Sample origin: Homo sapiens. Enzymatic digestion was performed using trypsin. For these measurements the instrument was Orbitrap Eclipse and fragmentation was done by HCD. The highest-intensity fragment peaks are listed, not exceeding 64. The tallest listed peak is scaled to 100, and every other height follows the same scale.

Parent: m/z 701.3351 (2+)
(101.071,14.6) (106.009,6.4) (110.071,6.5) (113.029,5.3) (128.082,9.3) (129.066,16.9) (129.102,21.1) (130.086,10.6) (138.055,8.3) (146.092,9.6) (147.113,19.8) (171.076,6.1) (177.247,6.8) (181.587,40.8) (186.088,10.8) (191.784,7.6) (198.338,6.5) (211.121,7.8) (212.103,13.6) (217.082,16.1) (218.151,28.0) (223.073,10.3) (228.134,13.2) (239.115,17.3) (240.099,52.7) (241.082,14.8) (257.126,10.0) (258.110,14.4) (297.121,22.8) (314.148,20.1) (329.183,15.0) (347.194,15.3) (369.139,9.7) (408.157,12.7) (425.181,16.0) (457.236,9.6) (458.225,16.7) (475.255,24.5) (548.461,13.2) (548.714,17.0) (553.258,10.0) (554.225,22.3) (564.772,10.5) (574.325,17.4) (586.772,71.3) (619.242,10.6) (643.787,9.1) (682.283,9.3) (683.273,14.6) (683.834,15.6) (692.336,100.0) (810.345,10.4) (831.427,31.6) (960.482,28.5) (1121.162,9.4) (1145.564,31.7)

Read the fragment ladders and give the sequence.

Converting the precursor at m/z 701.3351 (2+) to neutral mass gives 1400.656 Da.

y series read C-terminus first; origin at water plus a proton (19.018):
y1 147.113: +128.095 = K
y2 218.151: +71.038 = A
y3 347.194: +129.043 = E
y4 475.255: +128.061 = Q
y5 574.325: +99.070 = V
y7 831.427: +257.102 = possibly A + W, or E + Q
y8 960.482: +129.055 = E
y10 1145.564: +185.082 = possibly A + N, or G + Q
Difference between MH+ and the last y ion: 256.10 = a mass that would fit Q + Q

b series, read from the N-terminus, starting from a proton (1.007):
b2 257.126: +256.119 = a mass that would fit Q + Q
b3 314.148: +57.022 = G

Across the two ladders, b 314.148 to the complement of y 960.482: 128.04 = Q

These steps get as far as [256.119 Da]GQE[257.102 Da]VQEAK, leaving the gaps open.

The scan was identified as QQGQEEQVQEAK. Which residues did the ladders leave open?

The gap of 256.119 is QQ, calculated 256.117.
The gap of 257.102 is EQ, calculated 257.101.
Calculated mass 1400.653 Da; observed 1400.656 Da.

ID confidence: 99%
Fragment annotation:
- precursor-H2O 2+, 692.336
- b(2)-NH3, 240.099
- y(10), 1145.564
- y(7), 831.427
- y(8), 960.482
- y(2), 218.151
- y(4), 475.255
- b(3)-NH3, 297.121
- b(5)-NH3, 554.225
- y(1)-H2O, 129.102
- b(3), 314.148
- y(1), 147.113
- y(5), 574.325
- b(2)-H2O, 239.115
- y(4)-NH3, 458.225
- b(4)-NH3, 425.181
- y(3), 347.194
- y(3)-H2O, 329.183
- a(1), 101.071
- b(6)-NH3, 683.273
- internal-QE, 258.110
- internal-QV, 228.134
- internal-QG, 186.088
- y(1)-NH3, 130.086
- y(10)-NH3 2+, 564.772
- b(7)-H2O, 810.345
- b(2), 257.126
- y(4)-H2O, 457.236
- b(6)-H2O, 682.283